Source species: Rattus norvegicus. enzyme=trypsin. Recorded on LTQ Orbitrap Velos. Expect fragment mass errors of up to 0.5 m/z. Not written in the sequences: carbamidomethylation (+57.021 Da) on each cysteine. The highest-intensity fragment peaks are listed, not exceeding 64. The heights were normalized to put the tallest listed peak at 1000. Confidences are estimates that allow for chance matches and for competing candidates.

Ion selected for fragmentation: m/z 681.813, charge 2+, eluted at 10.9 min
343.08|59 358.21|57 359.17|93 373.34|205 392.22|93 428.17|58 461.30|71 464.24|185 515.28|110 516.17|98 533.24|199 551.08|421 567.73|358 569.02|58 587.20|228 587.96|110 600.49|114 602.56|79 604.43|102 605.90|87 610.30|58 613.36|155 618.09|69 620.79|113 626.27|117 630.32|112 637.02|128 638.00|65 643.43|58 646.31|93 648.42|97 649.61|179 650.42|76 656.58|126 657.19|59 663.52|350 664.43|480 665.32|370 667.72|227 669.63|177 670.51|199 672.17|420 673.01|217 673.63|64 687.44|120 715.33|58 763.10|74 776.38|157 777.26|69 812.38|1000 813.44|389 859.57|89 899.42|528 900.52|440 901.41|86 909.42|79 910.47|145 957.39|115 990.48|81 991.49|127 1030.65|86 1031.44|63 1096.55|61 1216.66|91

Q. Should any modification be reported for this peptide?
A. None to report.

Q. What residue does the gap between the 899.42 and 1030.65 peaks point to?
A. They sit 131.23 apart, and that matches methionine (M) (residue mass 131.04).

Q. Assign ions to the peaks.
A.
373.34  y3
618.09  y6
715.33  y7
358.21  y7^2
812.38  y8
899.42  y9
1030.65  y10
464.24  b5
551.08  b6
648.42  b7
990.48  b11
1216.66  b13
533.24  b6-H2O
630.32  b7-H2O
813.44  y8 iso1

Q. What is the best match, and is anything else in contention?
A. SSASMSPPSGTPEK (99%)

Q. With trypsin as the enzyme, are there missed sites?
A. It has none.

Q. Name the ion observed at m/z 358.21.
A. The signal at m/z 358.21 is annotated y7^2: the last 7 residues (PSGTPEK), charge 2+.

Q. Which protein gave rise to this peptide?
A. Ciliary rootlet coiled-coil, rootletin (Crocc, A0A8I5ZM97), residues 1973 to 1986.

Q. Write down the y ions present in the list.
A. y3, y6, y7, y8, y9 and y10.